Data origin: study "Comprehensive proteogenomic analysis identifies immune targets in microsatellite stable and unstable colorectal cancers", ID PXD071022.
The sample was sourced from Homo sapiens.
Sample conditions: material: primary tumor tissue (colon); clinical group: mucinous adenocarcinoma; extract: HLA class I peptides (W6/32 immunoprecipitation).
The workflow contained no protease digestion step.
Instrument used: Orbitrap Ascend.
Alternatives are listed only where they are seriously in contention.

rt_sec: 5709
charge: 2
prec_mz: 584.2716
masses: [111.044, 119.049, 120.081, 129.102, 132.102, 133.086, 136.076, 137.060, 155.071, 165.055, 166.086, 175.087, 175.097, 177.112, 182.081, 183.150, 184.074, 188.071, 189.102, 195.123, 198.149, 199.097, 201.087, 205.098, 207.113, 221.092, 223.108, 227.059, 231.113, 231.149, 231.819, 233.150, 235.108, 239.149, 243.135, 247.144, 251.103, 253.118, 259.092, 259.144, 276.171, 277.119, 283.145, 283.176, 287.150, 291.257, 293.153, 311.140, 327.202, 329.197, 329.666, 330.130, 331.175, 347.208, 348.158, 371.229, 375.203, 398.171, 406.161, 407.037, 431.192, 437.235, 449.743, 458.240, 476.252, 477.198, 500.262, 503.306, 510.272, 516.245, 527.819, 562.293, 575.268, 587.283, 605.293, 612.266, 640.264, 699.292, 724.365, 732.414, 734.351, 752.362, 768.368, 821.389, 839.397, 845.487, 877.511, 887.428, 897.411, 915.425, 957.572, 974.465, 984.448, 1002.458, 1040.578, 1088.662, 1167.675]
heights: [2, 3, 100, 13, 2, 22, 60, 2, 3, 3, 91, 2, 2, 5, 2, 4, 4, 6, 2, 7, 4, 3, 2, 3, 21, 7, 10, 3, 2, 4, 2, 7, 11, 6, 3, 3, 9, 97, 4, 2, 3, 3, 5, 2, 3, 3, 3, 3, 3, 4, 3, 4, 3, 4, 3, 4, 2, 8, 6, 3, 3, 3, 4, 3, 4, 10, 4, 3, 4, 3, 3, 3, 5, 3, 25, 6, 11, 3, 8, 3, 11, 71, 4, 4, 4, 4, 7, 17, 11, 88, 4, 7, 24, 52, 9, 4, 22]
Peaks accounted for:
- 120.081: immonium F
- 136.076: immonium Y
- 166.086: y1
- 201.087: internal-AE
- 223.108: internal-YS-CO
- 235.108: y2-H2O
- 251.103: internal-YS
- 253.118: y2
- 259.092: internal-EE
- 259.144: b2-NH3
- 276.171: b2
- 277.119: internal-EF
- 283.145: internal-FY-CO
- 311.140: internal-FY
- 329.197: b3-H2O
- 330.130: internal-AEE
- 347.208: b3
- 348.158: internal-FAE
- 398.171: y3-H2O
- 406.161: internal-EEF
- 458.240: b4-H2O
- 476.252: b4
- 477.198: internal-FAEE
- 575.268: precursor-H2O++
- 587.283: b5-H2O
- 605.293: b5
- 724.365: a6
- 734.351: b6-H2O
- 752.362: b6
- 887.428: a7
- 897.411: b7-H2O
- 915.425: b7
- 974.465: a8
- 984.448: b8-H2O
- 1002.458: b8
Interpretation: KFAEEFYSF (confidence 0.99)
Formula: C58H74N10O16 | Monoisotopic mass: 1166.5284 Da | Organism: Homo sapiens | Precursor neutral mass: 1166.529 Da